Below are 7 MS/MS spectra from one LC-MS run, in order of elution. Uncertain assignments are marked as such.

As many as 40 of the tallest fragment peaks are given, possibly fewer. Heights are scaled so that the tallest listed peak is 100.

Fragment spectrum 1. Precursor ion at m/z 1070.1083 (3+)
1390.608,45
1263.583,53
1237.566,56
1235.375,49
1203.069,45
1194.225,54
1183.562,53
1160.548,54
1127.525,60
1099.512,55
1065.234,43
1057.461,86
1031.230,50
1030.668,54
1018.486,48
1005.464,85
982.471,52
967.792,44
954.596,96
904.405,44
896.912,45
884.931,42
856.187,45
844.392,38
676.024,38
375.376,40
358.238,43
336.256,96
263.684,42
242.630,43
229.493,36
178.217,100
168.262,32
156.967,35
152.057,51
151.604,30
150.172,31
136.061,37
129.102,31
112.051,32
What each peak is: none
Top candidate: no confident match

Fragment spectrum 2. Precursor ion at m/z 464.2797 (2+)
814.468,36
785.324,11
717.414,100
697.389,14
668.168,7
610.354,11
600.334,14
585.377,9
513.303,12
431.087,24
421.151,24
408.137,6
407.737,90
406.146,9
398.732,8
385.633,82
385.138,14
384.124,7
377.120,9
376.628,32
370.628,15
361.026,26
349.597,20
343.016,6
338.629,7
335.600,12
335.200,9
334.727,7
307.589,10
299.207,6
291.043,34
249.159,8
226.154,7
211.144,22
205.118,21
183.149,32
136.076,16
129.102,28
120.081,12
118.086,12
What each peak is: 118.086 = y1 +V | 205.118 = y2 +S | 717.414 = y7 | 814.468 = y8 +P | 407.737 = y8²⁺ | 211.144 = b2 +IP | 610.354 = b6 | 398.732 = y8-H2O²⁺ | 183.149 = a2 | 226.154 = PK internal | 513.303 = PKSSL internal | 600.334 = PKSSLS internal
Top candidate: IPPKSSLSV
How sure: fairly high, 90%

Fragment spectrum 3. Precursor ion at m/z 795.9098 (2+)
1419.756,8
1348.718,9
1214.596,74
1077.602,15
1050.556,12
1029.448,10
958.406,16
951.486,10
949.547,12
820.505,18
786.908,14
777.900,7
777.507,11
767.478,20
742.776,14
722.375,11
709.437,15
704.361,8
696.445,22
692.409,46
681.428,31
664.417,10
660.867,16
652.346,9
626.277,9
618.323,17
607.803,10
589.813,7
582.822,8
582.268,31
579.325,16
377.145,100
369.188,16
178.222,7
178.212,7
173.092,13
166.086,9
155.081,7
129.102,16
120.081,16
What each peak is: 166.086 = y1 +F | 369.188 = b3 +[Gln->pyro-Glu]-QTR | 579.325 = b5 +PI | 692.409 = b6 +L | 820.505 = b7 +K | 949.547 = b8 +E | 1077.602 = b9 +Q | 582.822 = b10²⁺ +S | 704.361 = b13-H2O²⁺ | 664.417 = a6 | 786.908 = p-H2O²⁺ | 120.081 = Imm-F
Top candidate: [Gln->pyro-Glu]-QTRPILKEQSSSSF
How sure: high, 99%

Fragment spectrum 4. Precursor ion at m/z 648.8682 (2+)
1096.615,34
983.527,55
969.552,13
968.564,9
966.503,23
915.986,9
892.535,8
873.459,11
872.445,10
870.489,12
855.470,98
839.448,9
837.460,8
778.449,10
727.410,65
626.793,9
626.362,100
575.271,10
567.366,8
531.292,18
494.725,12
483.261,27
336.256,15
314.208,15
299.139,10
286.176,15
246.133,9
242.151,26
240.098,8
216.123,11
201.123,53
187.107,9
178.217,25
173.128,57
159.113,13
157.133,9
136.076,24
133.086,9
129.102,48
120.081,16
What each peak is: 286.176 = y3 +PGL | 626.362 = y6 +PRS | 727.410 = y7 +T | 855.470 = y8 +Q | 983.527 = y9 +Q | 1096.615 = y10 +L | 201.123 = b2 +SI | 314.208 = b3 +L | 837.460 = y8-H2O | 966.503 = y9-NH3 | 483.261 = y9-H2O²⁺ | 173.128 = a2 | 242.151 = LQ internal
Top candidate: SILQQTPRSPGL
How sure: high, 99%

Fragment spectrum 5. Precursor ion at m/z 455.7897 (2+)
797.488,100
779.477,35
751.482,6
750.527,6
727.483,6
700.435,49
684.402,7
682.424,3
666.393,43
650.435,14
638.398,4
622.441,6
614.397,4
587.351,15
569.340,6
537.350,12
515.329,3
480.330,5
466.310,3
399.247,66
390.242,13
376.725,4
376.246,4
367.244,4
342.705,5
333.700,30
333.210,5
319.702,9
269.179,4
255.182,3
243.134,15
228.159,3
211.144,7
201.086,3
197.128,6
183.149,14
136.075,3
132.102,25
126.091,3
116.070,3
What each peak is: 132.102 = y1 +I | 587.351 = y5 | 700.435 = y6 +L | 797.488 = y7 +P | 399.247 = y7²⁺ | 211.144 = b2 +LP | 480.330 = b4 +LR | 650.435 = b6 +VA | 779.477 = b7 +E | 390.242 = b7²⁺ | 243.134 = y2-H2O | 569.340 = y5-H2O | 682.424 = y6-H2O | 183.149 = a2 | 622.441 = a6 | 751.482 = a7 | 201.086 = AE internal | 367.244 = PLR internal | 466.310 = PLRV internal | 537.350 = PLRVA internal | 666.393 = PLRVAE internal
Top candidate: LPLRVAEI
How sure: medium, 80%
Alternatives: LPLRAVEL (very low, 20%)
The evidence is split between these peptides.

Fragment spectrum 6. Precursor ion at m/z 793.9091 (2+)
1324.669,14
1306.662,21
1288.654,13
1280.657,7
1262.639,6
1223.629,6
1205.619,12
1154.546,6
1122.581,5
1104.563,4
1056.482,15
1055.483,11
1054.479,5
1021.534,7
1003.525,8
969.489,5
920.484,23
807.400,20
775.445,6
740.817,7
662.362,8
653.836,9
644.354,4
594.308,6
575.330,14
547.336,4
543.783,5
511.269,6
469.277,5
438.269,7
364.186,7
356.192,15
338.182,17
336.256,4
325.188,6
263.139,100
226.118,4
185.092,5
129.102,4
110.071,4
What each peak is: 263.139 = y2 +PF | 364.186 = y3 +T | 338.182 = b3 +SIH | 807.400 = b8 | 920.484 = b9 +I | 1021.534 = b10 +T | 511.269 = b10²⁺ | 1122.581 = b11 +T | 1223.629 = b12 +T | 1324.669 = b13 +T | 1003.525 = b10-H2O | 1104.563 = b11-H2O | 1205.619 = b12-H2O | 1306.662 = b13-H2O | 653.836 = b13-H2O²⁺ | 110.071 = Imm-H
Top candidate: SIHPDTGVITTTTPF
How sure: high, 99%

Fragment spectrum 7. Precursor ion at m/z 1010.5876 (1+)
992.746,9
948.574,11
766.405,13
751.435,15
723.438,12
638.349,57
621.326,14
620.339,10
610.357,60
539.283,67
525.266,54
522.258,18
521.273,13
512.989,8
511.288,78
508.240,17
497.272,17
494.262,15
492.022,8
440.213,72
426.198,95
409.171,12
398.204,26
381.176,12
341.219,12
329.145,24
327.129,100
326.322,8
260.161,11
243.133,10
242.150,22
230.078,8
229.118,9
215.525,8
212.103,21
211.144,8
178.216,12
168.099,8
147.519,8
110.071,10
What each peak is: 260.161 = y2 +QI | 211.144 = b2 +LP | 440.213 = b4 +ND | 539.283 = b5 +V | 638.349 = b6 +V | 751.435 = b7 +L | 242.150 = y2-H2O | 521.273 = b5-H2O | 522.258 = b5-NH3 | 620.339 = b6-H2O | 621.326 = b6-NH3 | 511.288 = a5 | 610.357 = a6 | 723.438 = a7 | 327.129 = PND internal | 329.145 = NDV internal | 341.219 = VLQ internal | 426.198 = PNDV internal | 525.266 = PNDVV internal
Top candidate: LPNDVVLQI
How sure: fairly high, 95%

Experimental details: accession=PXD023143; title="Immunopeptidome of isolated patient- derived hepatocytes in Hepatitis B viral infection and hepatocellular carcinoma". Sample organism: Homo sapiens. The sample: extract: HLA-I bound peptides (immunoprecipitation). The analysis was done without digesting the sample with a protease. Which instrument and fragmentation? Orbitrap Fusion Lumos and HCD.